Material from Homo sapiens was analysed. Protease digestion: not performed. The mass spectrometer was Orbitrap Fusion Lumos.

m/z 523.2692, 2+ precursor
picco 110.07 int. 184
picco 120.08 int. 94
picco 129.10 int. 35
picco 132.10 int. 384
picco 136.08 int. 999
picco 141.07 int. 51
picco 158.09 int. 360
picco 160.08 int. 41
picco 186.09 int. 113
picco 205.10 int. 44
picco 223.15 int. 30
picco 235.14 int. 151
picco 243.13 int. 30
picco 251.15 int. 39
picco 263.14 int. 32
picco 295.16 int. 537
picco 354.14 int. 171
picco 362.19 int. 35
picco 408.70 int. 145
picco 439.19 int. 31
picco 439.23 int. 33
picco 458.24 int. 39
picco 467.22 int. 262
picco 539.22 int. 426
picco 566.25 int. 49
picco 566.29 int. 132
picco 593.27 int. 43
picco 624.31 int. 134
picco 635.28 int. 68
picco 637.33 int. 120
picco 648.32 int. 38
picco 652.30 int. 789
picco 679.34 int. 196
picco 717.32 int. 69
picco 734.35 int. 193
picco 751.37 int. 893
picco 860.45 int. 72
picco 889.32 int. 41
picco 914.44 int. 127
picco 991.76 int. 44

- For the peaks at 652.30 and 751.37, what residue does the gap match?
  With a residue mass of 99.07, valine (V) matches the gap of 99.07.

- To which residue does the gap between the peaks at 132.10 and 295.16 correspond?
  The residue matching the gap of 163.06 is tyrosine (Y), residue mass 163.06.

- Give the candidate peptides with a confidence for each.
  NASEHIVYL 0.98

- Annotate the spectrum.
  110.07 [immonium H], 132.10 [y1], 136.08 [immonium Y], 158.09 [a2], 186.09 [b2], 223.15 [internal HI-CO], 235.14 [internal VY-CO], 251.15 [internal HI], 263.14 [internal VY], 295.16 [y2], 354.14 [internal SEH], 467.22 [internal SEHI], 539.22 [b5], 624.31 [a6], 635.28 [b6-NH3], 652.30 [b6], 734.35 [b7-NH3], 751.37 [b7], 860.45 [y7], 914.44 [b8]